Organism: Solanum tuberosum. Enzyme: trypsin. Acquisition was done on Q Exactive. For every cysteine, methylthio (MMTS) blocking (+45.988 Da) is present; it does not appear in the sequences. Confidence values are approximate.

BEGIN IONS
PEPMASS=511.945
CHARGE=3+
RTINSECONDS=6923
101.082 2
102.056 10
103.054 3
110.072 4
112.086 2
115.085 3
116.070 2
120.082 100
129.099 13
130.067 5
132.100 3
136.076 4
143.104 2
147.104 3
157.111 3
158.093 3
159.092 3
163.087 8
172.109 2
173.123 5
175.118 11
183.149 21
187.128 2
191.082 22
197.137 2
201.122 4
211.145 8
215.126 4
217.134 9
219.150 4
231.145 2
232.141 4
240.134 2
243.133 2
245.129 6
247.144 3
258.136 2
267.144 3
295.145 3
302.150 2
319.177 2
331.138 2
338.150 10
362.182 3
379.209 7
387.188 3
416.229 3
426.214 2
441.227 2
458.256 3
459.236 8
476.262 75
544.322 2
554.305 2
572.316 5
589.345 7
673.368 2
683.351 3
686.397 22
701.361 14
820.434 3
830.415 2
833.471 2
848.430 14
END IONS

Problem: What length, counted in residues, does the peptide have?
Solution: 13 residues in total.

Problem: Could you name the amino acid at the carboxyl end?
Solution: Arginine, R.

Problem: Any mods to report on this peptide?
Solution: No reportable modification.

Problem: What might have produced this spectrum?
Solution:
1. KWGSIEFPLPFGR: 0.99

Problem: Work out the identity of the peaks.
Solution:
* 175.118 = y1+
* 232.141 = y2+
* 379.209 = y3+
* 476.262 = y4+
* 589.345 = y5+
* 686.397 = y6+
* 833.471 = y7+
* 158.093 = b2++
* 459.236 = b4+
* 572.316 = b5+
* 701.361 = b6+
* 848.430 = b7+
* 362.182 = y3-NH3+
* 441.227 = b4-H2O+
* 554.305 = b5-H2O+
* 683.351 = b6-H2O+
* 830.415 = b7-H2O+
* 544.322 = a5+
* 673.368 = a6+
* 820.434 = a7+
* 183.149 = int. PL-CO
* 201.122 = int. SI
* 211.145 = int. PL
* 217.134 = int. FP-CO
* 243.133 = int. IE
* 245.129 = int. FP
* 302.150 = int. PFG
* 331.138 = int. WGS
* 387.188 = int. GSIE
* 102.056 = imm(E)
* 112.086 = imm(R-NH3)
* 120.082 = imm(F)
* 159.092 = imm(W)

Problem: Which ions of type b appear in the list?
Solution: b2, b4, b5, b6 and b7.

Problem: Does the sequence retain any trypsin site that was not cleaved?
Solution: 1, on the C-terminal side of K1.

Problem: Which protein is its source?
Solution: ATP citrate synthase (LOC102588828, M1BK68), residues 229 to 241 (not unique: other genes encoding it, 1).